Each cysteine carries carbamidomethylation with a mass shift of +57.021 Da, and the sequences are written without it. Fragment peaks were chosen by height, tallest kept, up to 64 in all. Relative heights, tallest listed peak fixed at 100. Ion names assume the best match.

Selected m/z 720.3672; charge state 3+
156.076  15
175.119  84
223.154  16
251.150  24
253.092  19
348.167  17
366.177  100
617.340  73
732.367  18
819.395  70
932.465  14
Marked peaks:
| m/z | ion |
|---|---|
| 175.119 | y1 |
| 617.340 | y5 |
| 732.367 | y6 |
| 819.395 | y7 |
| 932.465 | y8 |
| 366.177 | b3 |
| 348.167 | b3-18 |
| 223.154 | internal HL-28 |
| 251.150 | internal HL |
| 253.092 | internal DH |
Proposed peptide: LDHLADRTFGTLSDGEQKR
Estimated confidence: good, 90%
Error: +1.4 ppm | Backbone bonds with an ion: 6 of 18 | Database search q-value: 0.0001

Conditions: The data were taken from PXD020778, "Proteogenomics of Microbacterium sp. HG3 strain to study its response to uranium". Taxon: Microbacterium sp. The protease here was trypsin. The mass spectrometer was Q Exactive HF.